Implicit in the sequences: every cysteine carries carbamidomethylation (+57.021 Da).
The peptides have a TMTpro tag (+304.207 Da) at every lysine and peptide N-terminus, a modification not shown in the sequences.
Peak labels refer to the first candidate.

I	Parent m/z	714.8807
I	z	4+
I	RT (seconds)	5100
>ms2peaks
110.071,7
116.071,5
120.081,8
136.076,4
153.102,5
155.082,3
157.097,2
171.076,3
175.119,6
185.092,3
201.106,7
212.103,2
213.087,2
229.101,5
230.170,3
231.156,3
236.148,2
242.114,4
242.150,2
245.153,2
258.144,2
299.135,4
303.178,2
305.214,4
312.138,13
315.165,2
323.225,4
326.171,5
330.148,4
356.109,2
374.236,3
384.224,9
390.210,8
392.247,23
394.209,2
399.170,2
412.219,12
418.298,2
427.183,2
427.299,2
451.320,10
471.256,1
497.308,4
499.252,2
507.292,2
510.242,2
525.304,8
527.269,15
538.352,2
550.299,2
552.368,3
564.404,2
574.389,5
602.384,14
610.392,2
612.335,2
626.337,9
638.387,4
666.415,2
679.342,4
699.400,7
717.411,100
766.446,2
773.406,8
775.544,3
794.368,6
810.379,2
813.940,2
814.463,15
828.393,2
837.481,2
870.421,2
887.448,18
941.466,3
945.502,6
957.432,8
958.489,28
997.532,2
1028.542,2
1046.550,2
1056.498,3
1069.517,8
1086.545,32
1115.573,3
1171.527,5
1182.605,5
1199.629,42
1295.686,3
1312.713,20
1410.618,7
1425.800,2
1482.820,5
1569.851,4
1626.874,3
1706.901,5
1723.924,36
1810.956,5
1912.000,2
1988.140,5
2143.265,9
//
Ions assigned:
m/z 175.12: y1
m/z 303.18: y2
m/z 390.21: y3
m/z 527.27: y4
m/z 626.34: y5
m/z 773.41: y6
m/z 887.45: y7
m/z 958.49: y8
m/z 1086.55: y9
m/z 1199.63: y10
m/z 1312.71: y11
m/z 1425.80: y12
m/z 1482.82: y13
m/z 1569.85: y14
m/z 1626.87: y15
m/z 813.94: y15^2
m/z 1723.92: y16
m/z 1810.96: y17
m/z 1912.00: y18
m/z 392.25: b1
m/z 602.38: b3
m/z 717.41: b4
m/z 814.46: b5
m/z 945.50: b6
m/z 1046.55: b7
m/z 510.24: y4-NH3
m/z 870.42: y7-NH3
m/z 941.47: y8-NH3
m/z 1069.52: y9-NH3
m/z 1182.61: y10-NH3
m/z 1295.69: y11-NH3
m/z 1706.90: y16-NH3
m/z 699.40: b4-H2O
m/z 1028.54: b7-H2O
m/z 1115.57: b8-H2O
m/z 574.39: a3
m/z 155.08: int PG
m/z 157.10: int SP-CO
m/z 185.09: int SP
m/z 201.11: int PM-CO
m/z 213.09: int DP
m/z 229.10: int PM
m/z 242.11: int SPG
m/z 242.15: int LQ
m/z 258.14: int SGL
m/z 299.14: int PGSG
m/z 312.14: int PMT-H2O
m/z 315.17: int GSGL
m/z 326.17: int PLD
m/z 330.15: int PMT
m/z 412.22: int PGSGL
m/z 525.30: int PGSGLI
m/z 110.07: imm(H)
m/z 120.08: imm(F)
m/z 305.21: tag ion
Match: SPLDPMTSPGSGLILQANFVHSQR
Est. probability: 99%
Next best: -
Mods: only the fixed ones
Chemical formula: C119[13C]7H203N33[15N]2O38S
Explained intensity: 79%

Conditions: The sample originates from Rattus norvegicus. Sample details: material: hippocampus; time: young adult (8 weeks old at start); tmt mix: ethanol gavage and water gavage rats; fraction: 11. Proteolytic enzyme: trypsin. The instrument used was Q Exactive HF.